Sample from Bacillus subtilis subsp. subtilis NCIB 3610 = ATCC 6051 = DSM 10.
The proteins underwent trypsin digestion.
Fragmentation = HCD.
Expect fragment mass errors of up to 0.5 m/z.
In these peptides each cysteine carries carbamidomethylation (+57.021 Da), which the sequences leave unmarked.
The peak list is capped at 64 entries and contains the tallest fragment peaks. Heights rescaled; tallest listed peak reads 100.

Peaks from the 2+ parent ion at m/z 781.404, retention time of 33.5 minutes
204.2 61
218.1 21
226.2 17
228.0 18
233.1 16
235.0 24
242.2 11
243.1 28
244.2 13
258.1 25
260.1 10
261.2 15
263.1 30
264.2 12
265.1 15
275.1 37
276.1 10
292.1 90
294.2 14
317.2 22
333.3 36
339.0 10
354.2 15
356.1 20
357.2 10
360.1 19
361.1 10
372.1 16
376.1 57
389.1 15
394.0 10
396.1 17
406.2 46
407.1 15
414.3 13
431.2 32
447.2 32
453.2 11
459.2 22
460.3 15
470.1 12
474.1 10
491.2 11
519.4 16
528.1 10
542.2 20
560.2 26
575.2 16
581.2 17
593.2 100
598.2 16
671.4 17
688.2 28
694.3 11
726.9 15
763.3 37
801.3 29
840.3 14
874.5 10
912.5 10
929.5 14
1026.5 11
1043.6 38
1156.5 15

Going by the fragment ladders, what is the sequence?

Neutral mass 1560.793 Da (precursor m/z 781.404, 2+).

y series, read from the C-terminus, beginning at water plus a proton (19.018):
y2 204.2: +185.2 = tentatively A + N, or G + K/Q, order unknown
y3 317.2: +113.0 = L/I
y4 431.2: +114.0 = N
y5 560.2: +129.0 = E
y6 688.2: +128.0 = K/Q
y7 801.3: +113.1 = L/I
y8 929.5: +128.2 = K/Q
y9 1043.6: +114.1 = N
y10 1156.5: +112.9 = L/I
Remainder from the last y ion to MH+: 405.3 = a gap, not read here

Here is the b series, read from the N-terminus and starting from a proton (1.007):
b2 292.1: +291.1 = tentatively C(+57.02) + M, or K/Q + Y, order unknown
b3 406.2: +114.1 = N
b4 519.4: +113.2 = L/I
b? 874.5: +355.1 = a gap, not read here

Combined: [291.1 Da]NLN(K/Q)L(K/Q)ENL[185.2 Da]. These steps give only the mass of each gap. L = Leu or Ile.

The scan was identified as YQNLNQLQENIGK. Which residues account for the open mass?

Gap 291.1 -> YQ (291.122)
Gap 185.2 -> GK (185.116)
Peptide mass: 1560.790 Da (calculated).

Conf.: 0.99
Explained peaks: y2 = 204.2 | b2-NH3 = 275.1 | b2 = 292.1 | y3 = 317.2 | b3-NH3 = 389.1 | b3 = 406.2 | b3 M+1 = 407.1 | y4-NH3 = 414.3 | y4 = 431.2 | a4 = 491.2 | b4 = 519.4 | y5-H2O = 542.2 | y5 = 560.2 | y6-NH3 = 671.4 | y6 = 688.2 | y7 = 801.3 | b7 = 874.5 | y8-NH3 = 912.5 | y8 = 929.5 | y9-NH3 = 1026.5 | y9 = 1043.6 | y10 = 1156.5